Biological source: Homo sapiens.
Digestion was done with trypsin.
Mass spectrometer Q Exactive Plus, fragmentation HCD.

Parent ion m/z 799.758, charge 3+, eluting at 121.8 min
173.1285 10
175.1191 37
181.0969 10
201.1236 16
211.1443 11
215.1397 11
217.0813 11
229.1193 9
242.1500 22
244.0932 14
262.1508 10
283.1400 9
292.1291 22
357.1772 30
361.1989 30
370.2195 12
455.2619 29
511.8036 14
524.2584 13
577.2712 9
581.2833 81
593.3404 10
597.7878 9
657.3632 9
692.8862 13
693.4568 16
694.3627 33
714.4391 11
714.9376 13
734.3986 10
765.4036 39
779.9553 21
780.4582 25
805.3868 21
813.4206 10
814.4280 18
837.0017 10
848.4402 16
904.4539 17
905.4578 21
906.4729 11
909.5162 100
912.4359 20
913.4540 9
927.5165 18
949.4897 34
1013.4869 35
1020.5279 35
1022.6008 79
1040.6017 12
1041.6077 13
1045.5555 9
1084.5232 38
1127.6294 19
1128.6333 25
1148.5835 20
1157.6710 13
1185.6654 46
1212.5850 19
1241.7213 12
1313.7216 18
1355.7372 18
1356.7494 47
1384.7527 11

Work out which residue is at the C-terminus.
R (arginine).

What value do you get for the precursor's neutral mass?
2396.252 Da, from (m/z − 1.00728) × 3.

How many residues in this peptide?
21 amino acid residues.

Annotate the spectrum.
y1 = 175.1191; internal DL-CO = 201.1236; internal PL = 211.1443; internal LT = 215.1397; internal TD = 217.0813; internal DL = 229.1193; internal ALG = 242.1500; internal YQ = 292.1291; y2 = 361.1989; b4 = 370.2195; b9²⁺ = 455.2619; b10²⁺ = 511.8036; y3 = 524.2584; y4 = 581.2833; b11²⁺ = 593.3404; y10-H2O²⁺ = 597.7878; b12²⁺ = 657.3632; b13²⁺ = 692.8862; y5 = 694.3627; b14-H2O²⁺ = 734.3986; y6 = 765.4036; y7-CH4SO = 848.4402; b9 = 909.5162; y7 = 912.4359; y8-CH4SO = 949.4897; y8 = 1013.4869; y9-CH4SO = 1020.5279; b10 = 1022.6008; y9 = 1084.5232; y10-CH4SO = 1148.5835; a11 = 1157.6710; b11 = 1185.6654; y10 = 1212.5850; b12 = 1313.7216; b13 = 1384.7527

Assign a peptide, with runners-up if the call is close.
AAARPLLTDLYQATM(ox)ALGYWR
Conf.: secure, 99%

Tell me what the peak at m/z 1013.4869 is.
The peak at m/z 1013.4869 is assigned to y8, which represents the last 8 residues (TMALGYWR), charge 1+.